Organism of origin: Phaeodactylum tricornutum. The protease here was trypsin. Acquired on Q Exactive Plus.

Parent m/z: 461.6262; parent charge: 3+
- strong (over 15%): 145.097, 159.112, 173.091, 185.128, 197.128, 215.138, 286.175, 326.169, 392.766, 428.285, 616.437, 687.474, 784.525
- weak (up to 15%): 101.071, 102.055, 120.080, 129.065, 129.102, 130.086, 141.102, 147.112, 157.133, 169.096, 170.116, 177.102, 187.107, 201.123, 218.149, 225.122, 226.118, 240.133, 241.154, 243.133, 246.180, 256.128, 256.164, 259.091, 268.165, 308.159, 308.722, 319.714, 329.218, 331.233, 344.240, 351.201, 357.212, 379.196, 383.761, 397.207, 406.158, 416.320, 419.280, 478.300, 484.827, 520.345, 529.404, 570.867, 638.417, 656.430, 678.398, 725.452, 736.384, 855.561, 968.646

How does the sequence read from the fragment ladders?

The precursor has m/z 461.6262 and charge 3+, which gives a neutral mass of 1381.857 Da.

y ladder from the C-terminus, baseline water + proton = 19.018:
y1 147.112: +128.094 = K
y2 246.180: +99.068 = V
y3 416.320: +170.140 = K(+42.05)
y4 529.404: +113.084 = L/I
y5 616.437: +87.033 = S
y6 687.474: +71.037 = A
y7 784.525: +97.051 = P
y8 855.561: +71.036 = A
y9 968.646: +113.085 = L/I
Remainder from the last y ion to MH+: 414.22 = a gap (residues unknown)

The steps fix [gap 414.22]LAPASLK(+42.05)VK, where a mass stands for residues that they leave open. Leu and Ile weigh the same, so both are written L.

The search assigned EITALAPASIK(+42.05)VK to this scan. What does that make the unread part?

414.22 = EITA (calculated 414.211)
Its calculated mass is 1381.854 Da, and the precursor gives 1381.857.

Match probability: 0.90
Ion assignments: {"y1": 147.112, "y2": 246.180, "y3": 416.320, "y4": 529.404, "y5": 616.437, "y5(2+)": 308.722, "y6": 687.474, "y6(2+)": 344.240, "y7": 784.525, "y7(2+)": 392.766, "y8": 855.561, "y8(2+)": 428.285, "y9": 968.646, "y9(2+)": 484.827, "y10(2+)": 520.345, "y11(2+)": 570.867, "b2": 243.133, "y1-H2O": 129.102, "y1-NH3": 130.086, "y7-H2O(2+)": 383.761, "y8-H2O(2+)": 419.280, "b2-H2O": 225.122, "b3-H2O": 326.169, "b4-H2O": 397.207, "a1": 102.055, "a2": 215.138, "internal AP-CO": 141.102, "internal TA-CO": 145.097, "internal AL-CO": 157.133, "internal AP": 169.096, "internal TA": 173.091, "internal AL": 185.128, "internal SI": 201.123, "internal APA": 240.133, "internal PAS": 256.128, "internal ALA": 256.164, "internal ITA-H2O": 268.165, "internal ITA": 286.175, "internal TALA": 357.212, "internal PASIK(+42.05)V": 638.417}